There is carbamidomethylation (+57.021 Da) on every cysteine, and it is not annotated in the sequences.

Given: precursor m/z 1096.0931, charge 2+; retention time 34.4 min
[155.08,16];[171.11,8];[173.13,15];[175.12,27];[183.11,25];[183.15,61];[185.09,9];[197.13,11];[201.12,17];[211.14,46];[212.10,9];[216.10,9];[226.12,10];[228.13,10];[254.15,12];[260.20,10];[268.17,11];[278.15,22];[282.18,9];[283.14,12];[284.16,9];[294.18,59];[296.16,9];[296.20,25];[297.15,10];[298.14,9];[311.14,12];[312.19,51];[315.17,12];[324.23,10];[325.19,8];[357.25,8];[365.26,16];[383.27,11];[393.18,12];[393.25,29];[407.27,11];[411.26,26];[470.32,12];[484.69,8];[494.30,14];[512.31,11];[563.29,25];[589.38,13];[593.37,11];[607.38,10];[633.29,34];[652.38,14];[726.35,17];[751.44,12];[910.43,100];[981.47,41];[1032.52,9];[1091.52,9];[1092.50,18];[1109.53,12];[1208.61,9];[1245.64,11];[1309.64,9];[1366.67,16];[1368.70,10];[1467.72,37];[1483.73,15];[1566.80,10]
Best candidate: VTLPLTVTGTVQAPSYGLDMK
Probability: 98%
Elemental formula: C98H163N23O31S
Monoisotopic mass: 2190.1606 Da
Explained intensity: 69%
Cleavages seen: 14 of 20
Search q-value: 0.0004
Source protein: AsmA domain-containing protein (NITMOv2_0201, A0A0K2G6P0)
Residues: 484-504
Taxon: Nitrospira moscoviensis
Residues the ladder does not order: V1-T2, L3-P4, L5-T6, P14-S15, G17-L18, M20-K21
Annotation:
278.15 y2
393.18 y3
563.29 y5
726.35 y6
910.43 y8
981.47 y9
1109.53 y10
1208.61 y11
1309.64 y12
1366.67 y13
1467.72 y14
1566.80 y15
201.12 b2
411.26 b4
1091.52 y10-H2O
1092.50 y10-NH3
183.11 b2-H2O
296.20 b3-H2O
393.25 b4-H2O
607.38 b6-H2O
173.13 a2
383.27 a4
171.11 int GL
183.15 int LP-CO
185.09 int PS
211.14 int LP
228.13 int VQ
294.18 int TLP-H2O
297.15 int QAP
312.19 int TLP
324.23 int LPL
512.31 int PLTVT
633.29 int PSYGLD

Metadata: organism=Nitrospira moscoviensis. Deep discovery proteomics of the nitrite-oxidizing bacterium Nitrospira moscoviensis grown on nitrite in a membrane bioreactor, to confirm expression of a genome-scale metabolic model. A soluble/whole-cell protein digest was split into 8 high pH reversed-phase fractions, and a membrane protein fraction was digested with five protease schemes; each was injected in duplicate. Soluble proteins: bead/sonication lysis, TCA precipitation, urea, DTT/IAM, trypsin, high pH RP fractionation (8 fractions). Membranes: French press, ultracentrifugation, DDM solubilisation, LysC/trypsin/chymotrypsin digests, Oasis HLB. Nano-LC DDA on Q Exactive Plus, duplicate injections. Sample conditions: strain: M-1; genome: NZ_CP011801.1; material: cells; medium: NOB mineral salts medium with nitrite; setting: membrane bioreactor, steady state; extract: membrane protein fraction (DDM solubilised). enzyme=trypsin.